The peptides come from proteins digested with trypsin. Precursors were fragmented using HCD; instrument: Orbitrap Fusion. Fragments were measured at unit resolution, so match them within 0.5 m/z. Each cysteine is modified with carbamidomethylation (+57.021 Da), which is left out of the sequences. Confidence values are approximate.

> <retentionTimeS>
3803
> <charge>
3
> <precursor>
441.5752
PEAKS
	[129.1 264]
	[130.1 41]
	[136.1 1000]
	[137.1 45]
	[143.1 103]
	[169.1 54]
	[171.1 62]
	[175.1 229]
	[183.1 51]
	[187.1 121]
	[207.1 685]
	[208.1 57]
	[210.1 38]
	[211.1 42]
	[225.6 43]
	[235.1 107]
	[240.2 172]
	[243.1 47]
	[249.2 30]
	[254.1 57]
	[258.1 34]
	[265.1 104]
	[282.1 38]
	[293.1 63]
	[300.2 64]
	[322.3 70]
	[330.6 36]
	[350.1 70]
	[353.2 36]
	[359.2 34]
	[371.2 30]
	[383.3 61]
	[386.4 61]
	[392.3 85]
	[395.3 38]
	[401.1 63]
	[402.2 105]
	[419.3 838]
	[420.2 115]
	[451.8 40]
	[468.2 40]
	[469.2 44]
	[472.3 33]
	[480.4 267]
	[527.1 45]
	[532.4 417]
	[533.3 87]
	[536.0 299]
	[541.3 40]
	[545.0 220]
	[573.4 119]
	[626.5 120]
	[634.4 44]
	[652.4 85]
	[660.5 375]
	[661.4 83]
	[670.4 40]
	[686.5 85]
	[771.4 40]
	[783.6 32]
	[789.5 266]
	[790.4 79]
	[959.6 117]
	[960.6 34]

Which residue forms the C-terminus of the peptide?
Residue: arginine (R).

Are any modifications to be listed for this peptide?
No modifications to list.

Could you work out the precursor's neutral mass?
1321.704 Da, obtained as 3 × (m/z − 1.00728).

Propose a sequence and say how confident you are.
AYEGLEKLPFR (99%)

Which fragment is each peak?
136.1 imm. Y; 175.1 y1; 207.1 a2; 210.1 y3 2+; 235.1 b2; 330.6 y5 2+; 395.3 y6 2+; 402.2 y3-NH3; 419.3 y3; 420.2 y3 M+1; 451.8 y7 2+; 480.4 y8 2+; 532.4 y4; 533.3 y4 M+1; 536.0 y9-H2O 2+; 545.0 y9 2+; 626.5 y10 2+; 660.5 y5; 661.4 y5 M+1; 771.4 y6-H2O; 789.5 y6; 790.4 y6 M+1; 959.6 y8; 960.6 y8 M+1

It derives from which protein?
Penicillin-binding protein 1A (N4G62_08765, A0ABU5LQV6, Sphingomonas sanguinis), residues 739 to 749.